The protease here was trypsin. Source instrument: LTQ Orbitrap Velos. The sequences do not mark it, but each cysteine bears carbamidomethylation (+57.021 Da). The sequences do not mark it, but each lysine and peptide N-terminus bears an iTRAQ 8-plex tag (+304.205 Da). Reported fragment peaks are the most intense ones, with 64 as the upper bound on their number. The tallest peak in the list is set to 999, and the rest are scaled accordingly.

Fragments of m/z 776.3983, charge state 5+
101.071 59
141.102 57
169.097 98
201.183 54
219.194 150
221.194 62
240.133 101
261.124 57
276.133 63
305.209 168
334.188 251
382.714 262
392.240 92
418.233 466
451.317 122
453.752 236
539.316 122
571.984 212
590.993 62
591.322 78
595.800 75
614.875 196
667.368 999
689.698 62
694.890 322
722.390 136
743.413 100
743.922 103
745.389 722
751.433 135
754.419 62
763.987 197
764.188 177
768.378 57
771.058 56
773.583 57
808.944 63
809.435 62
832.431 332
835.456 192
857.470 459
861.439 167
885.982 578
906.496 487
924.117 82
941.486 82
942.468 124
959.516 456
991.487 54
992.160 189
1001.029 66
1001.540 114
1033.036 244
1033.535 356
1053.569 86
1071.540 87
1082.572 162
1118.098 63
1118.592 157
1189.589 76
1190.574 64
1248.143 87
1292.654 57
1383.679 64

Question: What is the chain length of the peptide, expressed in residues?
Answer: It contains 28 residues.

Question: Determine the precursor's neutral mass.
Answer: It is 3876.955 Da, since (m/z − 1.00728) × 5 gives that value.

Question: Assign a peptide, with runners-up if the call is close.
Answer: SFQPAAFGGESPYAVM[Oxidation]FGPDICGSSNKK
Est. probability: 0.99

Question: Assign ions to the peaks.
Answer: 101.071 = Q immonium | 141.102 = int PA-CO | 169.097 = int PA | 240.133 = int PAA | 261.124 = int PY | 276.133 = int FQ | 305.209 = cleaved tag | 392.240 = b1 | 451.317 = y1 | 539.316 = b2 | 571.984 = y10³⁺ | 590.993 = y11³⁺ | 591.322 = y11³⁺ iso1 | 614.875 = y6²⁺ | 667.368 = b3 | 694.890 = y7²⁺ | 751.433 = y8²⁺ | 808.944 = y9²⁺ | 832.431 = y17³⁺ | 835.456 = b5 | 857.470 = y10²⁺ | 861.439 = y18³⁺ | 885.982 = y11²⁺ | 906.496 = b6 | 942.468 = y21³⁺ | 959.516 = y12²⁺ | 991.487 = y22³⁺ | 1001.029 = y13-CH4SO²⁺ | 1033.036 = y13²⁺ | 1033.535 = y13²⁺ iso1 | 1053.569 = b7 | 1082.572 = y14²⁺ | 1118.098 = y15²⁺ | 1118.592 = y15²⁺ iso1 | 1248.143 = y17²⁺ | 1383.679 = b11

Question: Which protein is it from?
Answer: Calreticulin (PHATRDRAFT_41172, B7GDH4), residues 121 to 148.

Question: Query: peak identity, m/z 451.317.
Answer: Ion: y1. m/z: 451.317. Corresponds to the last residue (K), charge 1+.

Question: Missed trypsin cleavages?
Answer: It contains 1, located after K27.

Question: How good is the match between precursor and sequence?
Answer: Against the calculated m/z of 776.3989, the error is -0.8 ppm.